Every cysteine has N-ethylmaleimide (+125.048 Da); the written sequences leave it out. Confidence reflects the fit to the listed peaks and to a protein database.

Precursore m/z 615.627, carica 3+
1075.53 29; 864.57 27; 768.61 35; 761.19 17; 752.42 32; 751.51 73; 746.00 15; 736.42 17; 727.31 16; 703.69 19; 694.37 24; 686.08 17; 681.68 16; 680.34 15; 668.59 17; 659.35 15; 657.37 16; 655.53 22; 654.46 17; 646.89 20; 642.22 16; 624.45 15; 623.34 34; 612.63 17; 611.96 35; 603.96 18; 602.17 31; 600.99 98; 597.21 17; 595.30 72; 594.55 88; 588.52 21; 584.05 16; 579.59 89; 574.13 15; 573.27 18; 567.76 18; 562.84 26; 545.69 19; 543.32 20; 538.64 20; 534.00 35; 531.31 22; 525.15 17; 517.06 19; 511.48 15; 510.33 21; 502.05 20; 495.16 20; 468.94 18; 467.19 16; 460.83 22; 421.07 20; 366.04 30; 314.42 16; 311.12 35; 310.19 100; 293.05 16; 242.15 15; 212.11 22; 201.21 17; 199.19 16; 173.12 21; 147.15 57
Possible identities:
1) CHEM[Oxidation]KPNLGAIAEYK, probability 99%
Calculated monoisotopic mass: 1843.8597 Da; Cleavages seen: 11 of 14; Protein: Structural maintenance of chromosomes protein 4 (SMC4, Q9NTJ3); Location: 1083-1097; Species: Homo sapiens; Neutral mass: 1843.859 Da; Residues the ladder does not order: C1-H2, P6-N7, A12-E13
Ions assigned: 147.15 [y1], 310.19 [y2], 366.04 [b2], 467.19 [a3], 495.16 [b3], 510.33 [y4], 538.64 [y10^2 or b8-H2O^2], 611.96 [b10^2], 623.34 [y5], 624.45 [y5 M+1], 642.22 [b4], 659.35 [b11-H2O^2], 668.59 [b11^2], 694.37 [y6], 751.51 [y7], 752.42 [y7 M+1], 768.61 [b13^2], 864.57 [y8], 1075.53 [y10]

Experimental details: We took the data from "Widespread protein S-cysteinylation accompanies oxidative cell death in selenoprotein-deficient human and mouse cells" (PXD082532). Species in the dataset: Homo sapiens and Mus musculus. Recorded for this sample: extract: in-gel tryptic digest. The peptides result from digestion with trypsin. Spectra from Orbitrap Fusion Lumos, fragmentation method HCD. The fragment scans are low resolution (about ±0.5 m/z).